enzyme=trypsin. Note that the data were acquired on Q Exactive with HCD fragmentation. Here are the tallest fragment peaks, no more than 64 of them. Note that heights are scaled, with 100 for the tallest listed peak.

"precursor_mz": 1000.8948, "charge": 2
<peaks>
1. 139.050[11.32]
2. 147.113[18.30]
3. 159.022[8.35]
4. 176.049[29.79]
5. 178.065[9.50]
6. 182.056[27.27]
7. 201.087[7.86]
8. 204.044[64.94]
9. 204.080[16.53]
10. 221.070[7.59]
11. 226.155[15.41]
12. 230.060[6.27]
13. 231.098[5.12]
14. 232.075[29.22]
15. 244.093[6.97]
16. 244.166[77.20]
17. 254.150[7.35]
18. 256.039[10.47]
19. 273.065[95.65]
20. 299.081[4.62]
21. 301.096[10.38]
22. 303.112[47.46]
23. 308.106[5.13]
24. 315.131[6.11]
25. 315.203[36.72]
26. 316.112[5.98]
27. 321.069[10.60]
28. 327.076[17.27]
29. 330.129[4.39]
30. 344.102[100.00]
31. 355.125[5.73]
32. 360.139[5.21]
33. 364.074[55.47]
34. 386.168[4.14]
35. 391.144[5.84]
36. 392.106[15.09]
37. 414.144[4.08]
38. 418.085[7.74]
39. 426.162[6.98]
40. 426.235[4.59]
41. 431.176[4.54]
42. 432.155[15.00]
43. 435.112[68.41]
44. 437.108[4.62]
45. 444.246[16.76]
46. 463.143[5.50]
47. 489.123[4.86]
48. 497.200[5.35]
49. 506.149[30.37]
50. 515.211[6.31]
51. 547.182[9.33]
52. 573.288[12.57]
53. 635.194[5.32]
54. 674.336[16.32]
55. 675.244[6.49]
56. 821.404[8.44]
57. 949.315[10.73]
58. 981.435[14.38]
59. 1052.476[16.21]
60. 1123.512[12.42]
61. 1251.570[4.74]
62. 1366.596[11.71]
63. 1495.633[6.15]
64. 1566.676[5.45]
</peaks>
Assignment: (+43.01)-C(+57.02)C(+57.02)AAEDQAAC(+57.02)FTEEAPK, probability 90%
Modifications: carbamylation on the N-terminus, carbamidomethylation on C1, carbamidomethylation on C2 and carbamidomethylation on C10
Chemical formula: C79H121N23O32S3
Precursor mass error: +2.0 ppm
Matched intensity: 63%
Bond coverage: 16 of 16
Measured neutral mass: 1999.775 Da
Stretches of unproven order: none
Identified fragments:
ion	m/z
y1+	147.113
a1+	176.049
int(AE)	201.087
b1+	204.044
int(C(+57.02)A-CO)	204.080
y2-H2O+	226.155
int(TE)	231.098
int(C(+57.02)A)	232.075
int(DQ)	244.093
y2+	244.166
int(C(+57.02)AA)	303.112
int(C(+57.02)F)	308.106
int(DQA)	315.131
y3+	315.203
int(AED)	316.112
int(EEA)	330.129
int(TEE)	360.139
b2+	364.074
int(DQAA)	386.168
y4-H2O+	426.235
int(TEEA)	431.176
int(C(+57.02)AAE)	432.155
b3+	435.112
y4+	444.246
b4+	506.149
y5+	573.288
b5+	635.194
y6+	674.336
y7+	821.404
b8+	949.315
y8+	981.435
y9+	1052.476
y10+	1123.512
y11+	1251.570
y12+	1366.596
y13+	1495.633
y14+	1566.676